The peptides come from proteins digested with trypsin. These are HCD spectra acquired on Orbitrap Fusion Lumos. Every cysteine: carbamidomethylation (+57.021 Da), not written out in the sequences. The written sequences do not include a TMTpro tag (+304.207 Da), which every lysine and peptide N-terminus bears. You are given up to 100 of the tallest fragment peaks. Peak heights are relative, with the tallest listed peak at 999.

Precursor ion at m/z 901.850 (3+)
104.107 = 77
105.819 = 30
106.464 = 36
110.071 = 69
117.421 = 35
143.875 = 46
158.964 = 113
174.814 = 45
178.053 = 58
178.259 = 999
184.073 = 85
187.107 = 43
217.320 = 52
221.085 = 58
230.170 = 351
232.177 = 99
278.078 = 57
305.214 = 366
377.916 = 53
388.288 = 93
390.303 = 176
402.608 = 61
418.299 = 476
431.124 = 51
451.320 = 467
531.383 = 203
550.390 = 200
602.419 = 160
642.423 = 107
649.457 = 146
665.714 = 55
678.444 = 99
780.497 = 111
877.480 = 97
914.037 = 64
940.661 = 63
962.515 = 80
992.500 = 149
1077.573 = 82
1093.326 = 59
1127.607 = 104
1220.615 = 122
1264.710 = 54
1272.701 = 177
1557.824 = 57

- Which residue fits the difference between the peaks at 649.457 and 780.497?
  Difference 131.040, in line with methionine (M) (residue mass 131.040).

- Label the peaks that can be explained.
  305.214 [whole tag], 390.303 [a1], 418.299 [b1], 451.320 [y1], 531.383 [b2], 550.390 [y2], 602.419 [b3], 642.423 [y6^2], 649.457 [y3], 780.497 [y4], 877.480 [b5], 914.037 [y11^2], 962.515 [b12^2], 992.500 [b6], 1077.573 [b14^2], 1220.615 [b8]

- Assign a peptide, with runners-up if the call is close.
  ILACDDLDEAAKMVVK, 0.99

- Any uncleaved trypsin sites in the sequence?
  1 in total, after K12.

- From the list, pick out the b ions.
  b1, b2, b3, b5, b6, b8, b12 and b14.

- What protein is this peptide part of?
  Succinate--CoA ligase [ADP-forming] subunit beta, mitochondrial (Sucla2, Q9Z2I9), residues 427 to 442.

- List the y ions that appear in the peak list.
  y1, y2, y3, y4, y6 and y11.